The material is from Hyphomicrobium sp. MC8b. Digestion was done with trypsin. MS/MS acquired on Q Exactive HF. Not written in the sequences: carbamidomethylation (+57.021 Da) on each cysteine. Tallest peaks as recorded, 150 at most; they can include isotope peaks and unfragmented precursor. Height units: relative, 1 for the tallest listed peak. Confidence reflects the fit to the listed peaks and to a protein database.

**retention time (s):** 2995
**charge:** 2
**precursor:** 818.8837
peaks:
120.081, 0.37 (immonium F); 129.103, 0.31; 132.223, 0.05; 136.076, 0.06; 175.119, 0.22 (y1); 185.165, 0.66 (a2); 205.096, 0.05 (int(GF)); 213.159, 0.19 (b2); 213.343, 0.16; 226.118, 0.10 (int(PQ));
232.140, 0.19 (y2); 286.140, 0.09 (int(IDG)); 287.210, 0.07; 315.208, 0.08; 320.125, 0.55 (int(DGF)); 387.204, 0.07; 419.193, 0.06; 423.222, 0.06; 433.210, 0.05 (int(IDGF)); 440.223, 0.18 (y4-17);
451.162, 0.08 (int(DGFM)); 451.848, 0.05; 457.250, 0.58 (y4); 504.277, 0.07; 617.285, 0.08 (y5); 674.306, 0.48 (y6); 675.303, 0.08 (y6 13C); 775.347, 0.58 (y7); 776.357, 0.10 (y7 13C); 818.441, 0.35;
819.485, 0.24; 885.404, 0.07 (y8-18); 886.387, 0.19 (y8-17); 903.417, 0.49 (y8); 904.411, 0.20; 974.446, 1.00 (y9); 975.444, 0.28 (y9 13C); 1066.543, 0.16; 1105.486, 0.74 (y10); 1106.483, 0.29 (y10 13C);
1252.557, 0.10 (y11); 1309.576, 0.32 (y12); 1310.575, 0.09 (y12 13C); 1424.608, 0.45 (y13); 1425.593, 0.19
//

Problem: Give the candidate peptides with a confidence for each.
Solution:
#1 VIDGFMAQTGCPQGR (prob. 0.99)

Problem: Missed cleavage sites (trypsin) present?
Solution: No site was missed.

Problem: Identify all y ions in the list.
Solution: y1, y2, y4, y5, y6, y7, y8, y9, y10, y11, y12 and y13.

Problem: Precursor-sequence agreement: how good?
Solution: The m/z calculates to 818.8821, so the error is +1.9 ppm.

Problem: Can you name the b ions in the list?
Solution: b2.